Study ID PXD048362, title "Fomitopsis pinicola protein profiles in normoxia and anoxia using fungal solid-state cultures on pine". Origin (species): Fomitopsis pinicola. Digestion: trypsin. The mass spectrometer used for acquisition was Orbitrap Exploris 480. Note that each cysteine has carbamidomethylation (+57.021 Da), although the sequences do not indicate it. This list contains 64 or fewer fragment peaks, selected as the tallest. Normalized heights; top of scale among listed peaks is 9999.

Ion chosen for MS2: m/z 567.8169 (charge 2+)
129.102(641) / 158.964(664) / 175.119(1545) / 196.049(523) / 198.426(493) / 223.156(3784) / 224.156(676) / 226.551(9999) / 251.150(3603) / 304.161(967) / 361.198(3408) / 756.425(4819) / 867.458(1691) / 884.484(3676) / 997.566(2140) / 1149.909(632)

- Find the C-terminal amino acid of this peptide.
  Arginine [R].

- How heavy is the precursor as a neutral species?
  With 1.00728 as the proton mass, (m/z − 1.00728) × 2 = 1133.619 Da.

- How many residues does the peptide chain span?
  Number of residues: 9.

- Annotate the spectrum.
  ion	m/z
y1 +R	175.119
y2 +E	304.161
y6	756.425
y7 +Q	884.484
y8 +L	997.566
b2 +HL	251.150
y7-NH3	867.458
b3-H2O	361.198
a2	223.156

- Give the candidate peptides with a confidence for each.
  HLQPIIEER
Certainty: 99%

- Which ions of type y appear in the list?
  y1, y2, y6, y7 and y8.